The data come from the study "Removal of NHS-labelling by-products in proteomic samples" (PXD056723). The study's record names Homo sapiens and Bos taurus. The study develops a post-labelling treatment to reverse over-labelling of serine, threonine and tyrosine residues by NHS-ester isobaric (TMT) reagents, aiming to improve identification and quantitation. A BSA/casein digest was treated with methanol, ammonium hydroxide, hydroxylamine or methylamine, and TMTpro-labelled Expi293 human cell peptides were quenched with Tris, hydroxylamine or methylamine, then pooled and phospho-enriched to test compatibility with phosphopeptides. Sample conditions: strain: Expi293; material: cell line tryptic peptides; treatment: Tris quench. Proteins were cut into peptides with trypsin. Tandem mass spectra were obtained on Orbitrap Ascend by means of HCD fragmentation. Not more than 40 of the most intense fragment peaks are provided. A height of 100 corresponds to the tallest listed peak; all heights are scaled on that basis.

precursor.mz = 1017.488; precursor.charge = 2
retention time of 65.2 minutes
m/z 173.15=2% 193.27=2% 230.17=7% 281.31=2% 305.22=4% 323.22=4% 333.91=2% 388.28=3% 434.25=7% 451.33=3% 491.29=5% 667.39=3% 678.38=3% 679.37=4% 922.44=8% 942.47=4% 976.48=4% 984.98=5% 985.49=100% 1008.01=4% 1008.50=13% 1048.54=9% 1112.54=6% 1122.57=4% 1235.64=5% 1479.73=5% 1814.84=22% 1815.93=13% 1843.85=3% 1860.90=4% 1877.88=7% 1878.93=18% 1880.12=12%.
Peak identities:
ion	m/z
b1 +(+304.21)-W	491.29
b3 +TS	679.37
b5 +QD	922.44
b7 +SL	1122.57
b8 +L	1235.64
p-CH4SO++	985.49
Putative peptide: (+304.21)-WTSQDSLLGM(+15.99)EFSGR (90%)
Modifications: a TMTpro tag on the N-terminus and oxidation on M10
Formula: C82[13C]7H137N21[15N]2O29S
Calculated monoisotopic mass: 2032.9849 Da
Bonds covered: 5 of 14
Organism: Homo sapiens
Observed mass: 2032.961 Da